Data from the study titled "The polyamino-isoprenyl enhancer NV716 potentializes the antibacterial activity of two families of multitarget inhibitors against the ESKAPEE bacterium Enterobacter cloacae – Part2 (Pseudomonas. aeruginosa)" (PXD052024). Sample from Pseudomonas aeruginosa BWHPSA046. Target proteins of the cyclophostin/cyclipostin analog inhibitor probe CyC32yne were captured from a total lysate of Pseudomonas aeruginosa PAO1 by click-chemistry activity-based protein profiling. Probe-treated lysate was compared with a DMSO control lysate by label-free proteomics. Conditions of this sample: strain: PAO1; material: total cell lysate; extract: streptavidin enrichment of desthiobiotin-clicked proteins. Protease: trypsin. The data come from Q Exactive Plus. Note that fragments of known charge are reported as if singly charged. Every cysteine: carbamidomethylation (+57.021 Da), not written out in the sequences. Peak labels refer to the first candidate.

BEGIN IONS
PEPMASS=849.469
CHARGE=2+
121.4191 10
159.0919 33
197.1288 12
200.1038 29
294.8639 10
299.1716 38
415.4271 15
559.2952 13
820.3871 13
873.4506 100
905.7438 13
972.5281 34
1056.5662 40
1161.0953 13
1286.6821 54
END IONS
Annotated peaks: y6 = 559.30; y10 = 873.45; y11 = 972.53; y14 = 1286.68; b2 = 200.10; b3 = 299.17
Candidate peptides:
1) AQVISNLVGASVGAAGQR | 0.90
Mods: none
Chemical formula: C71H124N24O24
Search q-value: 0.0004
Protein match: Methylmalonate-semialdehyde dehydrogenase [acylating] (mmsA, P28810)
Position in protein: 264-281
Species: Pseudomonas aeruginosa
Precursor neutral mass: 1696.923 Da